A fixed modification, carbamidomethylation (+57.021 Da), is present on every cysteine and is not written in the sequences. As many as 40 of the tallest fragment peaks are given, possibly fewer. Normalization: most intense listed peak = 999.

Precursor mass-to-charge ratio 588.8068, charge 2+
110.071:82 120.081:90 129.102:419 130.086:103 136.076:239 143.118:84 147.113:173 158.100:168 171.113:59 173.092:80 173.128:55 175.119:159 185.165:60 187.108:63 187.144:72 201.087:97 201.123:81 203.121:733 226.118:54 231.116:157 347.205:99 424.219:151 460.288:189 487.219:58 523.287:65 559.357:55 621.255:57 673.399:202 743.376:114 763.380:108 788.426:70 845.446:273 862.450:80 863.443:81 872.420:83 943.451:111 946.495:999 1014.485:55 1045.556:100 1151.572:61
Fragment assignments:
173.092 → internal-TA
173.128 → internal-VT-CO
175.119 → y1
201.123 → internal-VT
203.121 → a2
231.116 → b2
347.205 → y3
460.288 → y4
523.287 → y10²⁺
559.357 → y5
673.399 → y6
788.426 → y7
845.446 → y8
946.495 → y9
1045.556 → y10
Top candidate: MVTGDNVITAR
Reliability: firm, 99%
Other candidates: none in contention
Modifications: none
Molecular formula: C48H85N15O17S
Share of listed intensity explained: 55%
Bonds covered: 9 of 10
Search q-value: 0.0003
Precursor neutral mass: 1175.599 Da
Residues whose order the peaks leave open: T9-A10

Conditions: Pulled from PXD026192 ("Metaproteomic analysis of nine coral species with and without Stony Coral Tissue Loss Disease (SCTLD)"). Digestion: trypsin. Instrument = Orbitrap Fusion Lumos.